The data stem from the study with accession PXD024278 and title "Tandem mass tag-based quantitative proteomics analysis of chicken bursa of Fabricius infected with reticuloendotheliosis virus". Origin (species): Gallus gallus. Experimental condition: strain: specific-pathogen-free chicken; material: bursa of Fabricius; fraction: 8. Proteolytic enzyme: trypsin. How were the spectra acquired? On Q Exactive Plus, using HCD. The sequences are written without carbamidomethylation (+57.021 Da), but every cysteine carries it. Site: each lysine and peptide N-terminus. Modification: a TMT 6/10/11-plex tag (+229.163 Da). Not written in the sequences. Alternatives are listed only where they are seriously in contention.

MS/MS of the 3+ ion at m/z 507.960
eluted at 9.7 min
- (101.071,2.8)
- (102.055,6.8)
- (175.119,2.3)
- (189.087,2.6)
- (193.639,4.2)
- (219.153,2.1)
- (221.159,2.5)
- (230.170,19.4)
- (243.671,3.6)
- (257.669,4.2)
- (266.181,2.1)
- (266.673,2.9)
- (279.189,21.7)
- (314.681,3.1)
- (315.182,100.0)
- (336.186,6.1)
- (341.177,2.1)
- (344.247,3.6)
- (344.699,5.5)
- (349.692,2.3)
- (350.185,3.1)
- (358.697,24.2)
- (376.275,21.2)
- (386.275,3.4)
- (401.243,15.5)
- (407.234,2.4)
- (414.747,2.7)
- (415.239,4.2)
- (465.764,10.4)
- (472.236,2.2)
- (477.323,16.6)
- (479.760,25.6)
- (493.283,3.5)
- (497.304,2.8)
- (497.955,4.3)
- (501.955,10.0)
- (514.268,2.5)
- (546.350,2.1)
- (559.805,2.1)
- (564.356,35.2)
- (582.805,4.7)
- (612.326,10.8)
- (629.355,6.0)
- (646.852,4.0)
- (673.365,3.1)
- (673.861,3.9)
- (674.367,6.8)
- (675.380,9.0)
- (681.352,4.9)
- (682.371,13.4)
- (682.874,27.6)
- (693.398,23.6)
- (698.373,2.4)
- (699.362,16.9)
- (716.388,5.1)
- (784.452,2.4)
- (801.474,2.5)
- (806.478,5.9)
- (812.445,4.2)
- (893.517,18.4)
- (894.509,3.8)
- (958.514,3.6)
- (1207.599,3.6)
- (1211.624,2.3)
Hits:
- RQDSIESTK (confident)
Modified residues: only the fixed ones
Elemental formula: C58[13C]8H114N16[15N]2O22
Matched intensity: 67%
Bonds covered: 8 of 8
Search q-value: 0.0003
From protein: Desmoplakin (DSP, A0A8V0Y884)
Protein positions: 913-921
Species: Gallus gallus
Precursor neutral mass: 1520.858 Da
Fragment annotation:
315.182: b3++
564.356: y3
479.760: b6++
358.697: b4++
693.398: y4
376.275: y1
230.170: intact tag
893.517: y6
699.362: b4-NH3
477.323: y2
612.326: b3-NH3
501.955: prec-H2O+++
102.055: imm(E)
629.355: b3
806.478: y5
716.388: b4
257.669: b2++
415.239: b5++
193.639: b1++
812.445: b5-NH3
958.514: b6
386.275: b1
350.185: b4-NH3++
497.304: b2-NH3
101.071: imm(Q)
189.087: ST internal
514.268: b7-H2O++
698.373: b4-H2O
349.692: b4-H2O++